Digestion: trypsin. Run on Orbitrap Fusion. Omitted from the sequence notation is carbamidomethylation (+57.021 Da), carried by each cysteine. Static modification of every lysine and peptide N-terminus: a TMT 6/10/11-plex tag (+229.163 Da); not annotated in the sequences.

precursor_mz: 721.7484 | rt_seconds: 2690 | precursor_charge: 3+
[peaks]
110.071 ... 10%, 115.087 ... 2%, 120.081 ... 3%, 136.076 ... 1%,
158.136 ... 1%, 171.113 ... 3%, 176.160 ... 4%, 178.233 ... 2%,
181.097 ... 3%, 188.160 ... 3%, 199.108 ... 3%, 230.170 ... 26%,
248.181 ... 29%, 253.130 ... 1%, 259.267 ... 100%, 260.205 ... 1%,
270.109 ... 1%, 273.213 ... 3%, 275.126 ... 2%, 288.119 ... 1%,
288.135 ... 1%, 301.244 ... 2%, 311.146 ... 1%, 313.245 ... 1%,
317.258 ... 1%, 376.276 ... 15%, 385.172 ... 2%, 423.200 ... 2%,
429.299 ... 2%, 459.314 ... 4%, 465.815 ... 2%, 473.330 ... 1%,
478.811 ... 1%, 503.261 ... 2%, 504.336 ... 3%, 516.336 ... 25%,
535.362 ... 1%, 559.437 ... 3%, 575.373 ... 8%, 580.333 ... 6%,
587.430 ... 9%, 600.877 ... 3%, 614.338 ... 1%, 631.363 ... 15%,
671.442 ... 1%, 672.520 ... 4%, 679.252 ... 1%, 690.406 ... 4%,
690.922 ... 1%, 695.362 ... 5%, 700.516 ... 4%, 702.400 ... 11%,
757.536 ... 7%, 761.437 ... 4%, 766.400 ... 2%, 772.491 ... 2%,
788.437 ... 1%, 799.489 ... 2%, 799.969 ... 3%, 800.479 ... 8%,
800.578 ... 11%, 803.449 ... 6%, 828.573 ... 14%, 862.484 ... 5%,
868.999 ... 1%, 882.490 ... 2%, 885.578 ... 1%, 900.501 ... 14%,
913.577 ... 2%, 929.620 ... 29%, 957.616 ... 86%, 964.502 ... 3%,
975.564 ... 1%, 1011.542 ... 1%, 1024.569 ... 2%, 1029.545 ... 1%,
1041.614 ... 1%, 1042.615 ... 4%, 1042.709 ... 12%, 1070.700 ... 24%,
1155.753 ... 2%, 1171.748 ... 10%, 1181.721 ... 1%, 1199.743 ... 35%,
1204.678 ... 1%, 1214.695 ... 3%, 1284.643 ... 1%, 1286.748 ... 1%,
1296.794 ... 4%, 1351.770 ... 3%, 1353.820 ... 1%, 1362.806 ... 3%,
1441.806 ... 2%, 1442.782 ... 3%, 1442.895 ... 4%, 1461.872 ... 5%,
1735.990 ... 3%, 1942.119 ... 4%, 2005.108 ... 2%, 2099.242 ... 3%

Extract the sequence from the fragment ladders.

The precursor at m/z 721.7484, charge 3+, has a neutral mass of 2162.223 Da.

y ladder, read from the C-terminal end, beginning with water plus a proton (19.018):
y1 376.276: +357.258 = K(+229.16)
y3 580.333: +204.057 = possibly G + M(+15.99) (order not shown)
y4 695.362: +115.029 = D
y5 766.400: +71.038 = A
y7 964.502: +198.102 = possibly P + T (order not shown)
Last y -> MH+ (whole peptide): 1198.73 = an unread stretch

b ladder, starting at 1.007 for a proton, read from the N-terminus:
b1 587.430: +586.423 = K(+229.16) with the terminal +229.16
b2 700.516: +113.086 = L/I
b3 757.536: +57.020 = G
b4 828.573: +71.037 = A
b5 957.616: +129.043 = E
b6 1070.700: +113.084 = L/I
b7 1199.743: +129.043 = E
b8 1296.794: +97.051 = P

From b 1296.794, y 766.400 and the neutral mass: 101.04 = T

These singly charged ions give only part of the sequence: KLGAELEPTAD[204.057 Da]K. Mass does not tell L from I, so L stands for either.

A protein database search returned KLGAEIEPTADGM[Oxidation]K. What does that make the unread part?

204.057 Da is GM[Oxidation], whose residues add up to 204.057.
Total: 2162.223 Da calculated, 2162.223 Da from the precursor.

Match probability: 99%
Identified fragments: y(1) 376.276 | y(3) 580.333 | y(4) 695.362 | y(5) 766.400 | y(7) 964.502 | b(1) 587.430 | b(2) 700.516 | b(3) 757.536 | b(4) 828.573 | b(5) 957.616 | b(6) 1070.700 | b(7) 1199.743 | b(8) 1296.794 | y(2)-CH4SO 459.314 | y(3)-CH4SO 516.336 | y(4)-CH4SO 631.363 | y(5)-CH4SO 702.400 | y(6)-CH4SO 803.449 | y(7)-CH4SO 900.501 | y(8)-CH4SO 1029.545 | a(1) 559.437 | a(2) 672.520 | a(4) 800.578 | a(5) 929.620 | a(6) 1042.709 | a(7) 1171.748 | internal TAD-H2O 270.109 | internal TAD 288.119 | internal PTAD 385.172 | whole tag 230.170